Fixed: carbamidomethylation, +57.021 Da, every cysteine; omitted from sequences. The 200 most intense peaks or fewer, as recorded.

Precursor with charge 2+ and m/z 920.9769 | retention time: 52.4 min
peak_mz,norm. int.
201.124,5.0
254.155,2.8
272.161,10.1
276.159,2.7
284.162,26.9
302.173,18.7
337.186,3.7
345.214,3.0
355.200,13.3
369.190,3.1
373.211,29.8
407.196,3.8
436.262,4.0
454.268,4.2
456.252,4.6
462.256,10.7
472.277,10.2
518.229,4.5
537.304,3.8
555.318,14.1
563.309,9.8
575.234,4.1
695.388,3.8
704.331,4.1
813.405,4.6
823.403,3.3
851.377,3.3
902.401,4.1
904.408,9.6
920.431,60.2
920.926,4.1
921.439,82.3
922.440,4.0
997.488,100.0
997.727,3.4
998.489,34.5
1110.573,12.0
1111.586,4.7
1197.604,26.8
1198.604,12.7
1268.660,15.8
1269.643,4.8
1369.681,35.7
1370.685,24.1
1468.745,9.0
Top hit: TSLAVTASIPSSYTSVEK (near certain)
Modifications: none
Formula: C80H133N19O30
Theoretical neutral mass: 1839.9466 Da
Mass error: -4.0 ppm
Taxon: Mus musculus
Precursor neutral mass: 1839.939 Da
Interpreted peaks:
| m/z | ion |
|---|---|
| 997.488 | y9 |
| 1369.681 | y13 |
| 998.489 | y9 iso1 |
| 373.211 | b4 |
| 284.162 | b3-H2O |
| 1197.604 | y11 |
| 1370.685 | y13 iso1 |
| 302.173 | b3 |
| 1268.660 | y12 |
| 555.318 | b6-H2O |
| 355.200 | b4-H2O |
| 1198.604 | y11 iso1 |
| 1110.573 | y10 |
| 462.256 | y4 |
| 472.277 | b5 |
| 272.161 | int(SLA) |
| 563.309 | y5 |
| 1468.745 | y14 |
| 201.124 | int(SL) |
| 1111.586 | y10 iso1 |
| 813.405 | y7 |
| 454.268 | b5-H2O |
| 345.214 | a4 |
| 276.159 | y2 |

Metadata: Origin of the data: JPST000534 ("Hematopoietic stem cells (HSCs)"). The sample was prepared from Mus musculus. The study separates dormant and active mouse hematopoietic stem cells using a G0 marker and examines how basal cytoplasmic calcium regulates dormancy. Proteomic runs of hematopoietic stem cells were acquired. Sample conditions: material: hematopoietic stem cells. Cleavage enzyme: trypsin. MS/MS acquired on Orbitrap Fusion Lumos.